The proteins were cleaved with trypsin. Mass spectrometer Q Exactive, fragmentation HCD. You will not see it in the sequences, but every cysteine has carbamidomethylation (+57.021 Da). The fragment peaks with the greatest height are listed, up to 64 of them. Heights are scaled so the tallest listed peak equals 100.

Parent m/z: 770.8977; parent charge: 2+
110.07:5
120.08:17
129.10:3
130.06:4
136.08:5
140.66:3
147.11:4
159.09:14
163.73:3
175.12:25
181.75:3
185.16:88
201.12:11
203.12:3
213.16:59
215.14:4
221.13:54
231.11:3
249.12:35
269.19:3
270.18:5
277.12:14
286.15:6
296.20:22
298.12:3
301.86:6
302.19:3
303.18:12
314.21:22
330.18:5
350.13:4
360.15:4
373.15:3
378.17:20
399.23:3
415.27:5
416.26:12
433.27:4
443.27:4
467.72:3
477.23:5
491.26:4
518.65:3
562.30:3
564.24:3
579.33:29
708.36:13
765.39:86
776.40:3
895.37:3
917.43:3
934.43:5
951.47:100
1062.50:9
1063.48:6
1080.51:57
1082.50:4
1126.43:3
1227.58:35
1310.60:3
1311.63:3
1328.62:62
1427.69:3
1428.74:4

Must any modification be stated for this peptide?
No, there is none to report.

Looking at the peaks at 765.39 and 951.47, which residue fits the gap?
The difference is 186.08, which corresponds to tryptophan (W), residue mass 186.08.

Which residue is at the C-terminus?
Arginine, symbol R.

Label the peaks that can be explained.
175.12 is y1, 303.18 is y2, 416.26 is y3, 579.33 is y4, 708.36 is y5, 765.39 is y6, 951.47 is y7, 1080.51 is y8, 1227.58 is y9, 1328.62 is y10, 1427.69 is y11, 213.16 is b2, 314.21 is b3, 286.15 is y2-NH3, 399.23 is y3-NH3, 562.30 is y4-NH3, 934.43 is y7-NH3, 1062.50 is y8-H2O, 1063.48 is y8-NH3, 296.20 is b3-H2O, 443.27 is b4-H2O, 185.16 is a2, 201.12 is int. VT, 221.13 is int. TF-CO, 231.11 is int. TF-H2O, 249.12 is int. TF, 277.12 is int. FE, 350.13 is int. GEY, 360.15 is int. TFE-H2O, 373.15 is int. EWG, 378.17 is int. TFE, 120.08 is imm(F), 136.08 is imm(Y), 159.09 is imm(W)

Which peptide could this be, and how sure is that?
IVTFEWGEYLQR
Confidence: confident
Next best: none found

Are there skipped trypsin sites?
No site was missed.